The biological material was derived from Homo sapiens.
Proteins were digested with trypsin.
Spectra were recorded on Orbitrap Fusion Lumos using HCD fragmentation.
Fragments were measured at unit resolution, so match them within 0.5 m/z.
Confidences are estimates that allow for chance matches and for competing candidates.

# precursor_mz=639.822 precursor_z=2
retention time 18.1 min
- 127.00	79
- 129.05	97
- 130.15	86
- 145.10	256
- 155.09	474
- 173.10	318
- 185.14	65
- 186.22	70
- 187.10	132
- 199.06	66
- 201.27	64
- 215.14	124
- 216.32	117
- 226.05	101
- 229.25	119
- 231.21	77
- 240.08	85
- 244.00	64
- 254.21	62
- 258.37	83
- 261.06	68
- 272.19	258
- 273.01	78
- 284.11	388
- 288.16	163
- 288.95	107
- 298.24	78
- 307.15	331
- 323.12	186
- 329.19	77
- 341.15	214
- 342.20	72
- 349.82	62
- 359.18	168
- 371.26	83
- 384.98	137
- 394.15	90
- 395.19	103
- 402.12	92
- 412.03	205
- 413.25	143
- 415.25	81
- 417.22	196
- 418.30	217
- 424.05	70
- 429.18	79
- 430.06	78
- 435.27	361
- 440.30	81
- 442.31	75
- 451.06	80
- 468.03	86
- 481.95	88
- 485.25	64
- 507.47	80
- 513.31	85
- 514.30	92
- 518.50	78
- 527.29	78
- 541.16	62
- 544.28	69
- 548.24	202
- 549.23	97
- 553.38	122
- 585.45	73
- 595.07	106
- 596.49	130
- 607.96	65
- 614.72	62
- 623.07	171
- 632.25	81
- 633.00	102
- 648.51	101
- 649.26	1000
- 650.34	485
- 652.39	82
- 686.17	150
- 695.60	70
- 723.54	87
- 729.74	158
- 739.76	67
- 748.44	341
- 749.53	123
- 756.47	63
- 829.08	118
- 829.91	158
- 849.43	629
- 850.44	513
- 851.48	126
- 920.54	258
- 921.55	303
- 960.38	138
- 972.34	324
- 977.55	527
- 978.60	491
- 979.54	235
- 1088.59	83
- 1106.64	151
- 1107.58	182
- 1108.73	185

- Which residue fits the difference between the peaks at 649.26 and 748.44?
  The gap amounts to 99.18; the matching residue is valine (V) at residue mass 99.07.

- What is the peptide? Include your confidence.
  ATEGATVTLQC[+57.0215]K
Match confidence: 0.99

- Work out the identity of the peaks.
  129.05: y1-H2O | 145.10: a2 | 155.09: b2-H2O | 173.10: b2 | 284.11: b3-H2O | 307.15: y2 | 341.15: b4-H2O | 359.18: b4 | 402.12: a5 | 417.22: y3-H2O | 435.27: y3 | 513.31: b6-H2O | 548.24: y4 | 549.23: y4 iso1 | 649.26: y5 | 650.34: y5 iso1 | 748.44: y6 | 749.53: y6 iso1 | 849.43: y7 | 920.54: y8 | 977.55: y9 | 1088.59: y10-H2O | 1106.64: y10

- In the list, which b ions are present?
  b2 and b4.

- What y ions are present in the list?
  y2, y3, y4, y5, y6, y7, y8, y9 and y10.

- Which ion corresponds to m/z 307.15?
  Peak m/z 307.15 -> y2: the last 2 residues (CK), charge 1+.